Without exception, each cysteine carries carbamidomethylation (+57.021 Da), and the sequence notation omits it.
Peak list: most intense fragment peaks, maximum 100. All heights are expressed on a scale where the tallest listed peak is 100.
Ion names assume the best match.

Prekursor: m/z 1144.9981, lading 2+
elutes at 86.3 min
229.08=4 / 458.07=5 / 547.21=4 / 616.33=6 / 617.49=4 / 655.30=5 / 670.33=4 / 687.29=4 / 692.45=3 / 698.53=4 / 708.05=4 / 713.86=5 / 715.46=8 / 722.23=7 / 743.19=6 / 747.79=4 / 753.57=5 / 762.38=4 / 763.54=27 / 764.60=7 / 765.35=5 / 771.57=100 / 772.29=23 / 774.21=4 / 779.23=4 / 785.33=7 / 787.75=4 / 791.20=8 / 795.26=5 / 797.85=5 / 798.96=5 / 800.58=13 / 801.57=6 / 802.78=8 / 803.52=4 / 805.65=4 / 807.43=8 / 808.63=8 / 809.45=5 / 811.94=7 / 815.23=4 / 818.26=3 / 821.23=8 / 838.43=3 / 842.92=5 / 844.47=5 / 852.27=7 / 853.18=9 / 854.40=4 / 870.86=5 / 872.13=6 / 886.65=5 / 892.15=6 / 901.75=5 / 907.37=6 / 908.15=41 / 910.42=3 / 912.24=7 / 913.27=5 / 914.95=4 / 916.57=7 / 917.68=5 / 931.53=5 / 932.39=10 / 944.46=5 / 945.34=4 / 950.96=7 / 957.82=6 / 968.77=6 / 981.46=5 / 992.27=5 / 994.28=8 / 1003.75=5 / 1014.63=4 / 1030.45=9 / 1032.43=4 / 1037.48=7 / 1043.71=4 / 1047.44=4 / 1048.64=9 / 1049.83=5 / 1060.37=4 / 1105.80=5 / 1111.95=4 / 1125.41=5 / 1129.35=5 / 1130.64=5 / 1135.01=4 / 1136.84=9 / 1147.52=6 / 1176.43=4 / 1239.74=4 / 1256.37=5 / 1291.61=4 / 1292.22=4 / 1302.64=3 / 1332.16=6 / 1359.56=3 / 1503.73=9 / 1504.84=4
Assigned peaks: 616.33 [y5]; 715.46 [y6 +V]; 1030.45 [y9 +DTV]; 1359.56 [y12 +DDV]; 458.07 [b5-H2O]; 1136.84 [prec-NH3++]
Putative IDs:
* SESGDPLDEDDVDTVVDEQPK | uncertain, 45%
Neutral mass: 2287.982 Da

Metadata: Sampled organism(s): Homo sapiens. Recorded for this sample: strain: HEK293 Flp-In T-REx; material: centrosome-nucleus complexes; extract: streptavidin pull-down (BioID). For digestion, trypsin was used. Instrument and fragmentation method: Orbitrap Fusion, CID. Fragment masses are of low resolution, good to about 0.5 m/z.